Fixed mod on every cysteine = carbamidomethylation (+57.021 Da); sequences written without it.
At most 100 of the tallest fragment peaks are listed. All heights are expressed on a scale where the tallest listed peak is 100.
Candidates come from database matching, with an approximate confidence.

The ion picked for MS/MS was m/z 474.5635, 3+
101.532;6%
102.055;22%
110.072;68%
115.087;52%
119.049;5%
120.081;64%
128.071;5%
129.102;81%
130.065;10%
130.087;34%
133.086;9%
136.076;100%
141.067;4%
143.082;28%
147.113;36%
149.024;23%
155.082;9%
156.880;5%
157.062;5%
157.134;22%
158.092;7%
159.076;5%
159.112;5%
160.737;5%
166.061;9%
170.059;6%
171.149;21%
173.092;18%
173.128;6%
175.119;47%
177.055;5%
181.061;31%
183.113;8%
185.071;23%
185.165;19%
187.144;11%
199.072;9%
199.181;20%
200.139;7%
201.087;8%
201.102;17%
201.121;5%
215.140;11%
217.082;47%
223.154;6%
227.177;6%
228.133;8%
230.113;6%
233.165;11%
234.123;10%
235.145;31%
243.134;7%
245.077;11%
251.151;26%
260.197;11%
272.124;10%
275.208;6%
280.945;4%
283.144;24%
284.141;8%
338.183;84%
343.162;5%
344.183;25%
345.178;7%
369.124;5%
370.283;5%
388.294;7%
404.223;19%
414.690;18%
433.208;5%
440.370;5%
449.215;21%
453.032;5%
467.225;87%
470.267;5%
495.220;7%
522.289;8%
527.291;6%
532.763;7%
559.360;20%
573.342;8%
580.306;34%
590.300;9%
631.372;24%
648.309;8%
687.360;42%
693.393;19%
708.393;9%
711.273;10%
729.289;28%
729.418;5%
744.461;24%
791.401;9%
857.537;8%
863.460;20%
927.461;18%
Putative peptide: DEIHSM[+15.9949]IIEYR
Posterior probability: 99%
Could also be: -
Modified residues: oxidation on M6
Calculated monoisotopic mass: 1420.6657 Da
Precursor mass error: +2.1 ppm
Matched intensity: 36%
Bonds covered: 8 of 10
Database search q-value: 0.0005
What each peak is: 136.08: immonium Y | 467.23: y3 | 338.18: y2 | 110.07: immonium H | 175.12: y1 | 217.08: a2 | 580.31: y4 | 729.29: b6 | 102.06: immonium E | 449.22: y3-H2O | 863.46: y7-CH4SO | 693.39: y5 | 927.46: y7 | 245.08: b2 | 711.27: b6-H2O | 495.22: b4 | 532.76: y8^2 | 158.09: y1-NH3

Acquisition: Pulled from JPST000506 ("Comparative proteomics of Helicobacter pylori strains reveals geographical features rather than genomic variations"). Sample details: organism: Helicobacter pylori. The protease here was trypsin.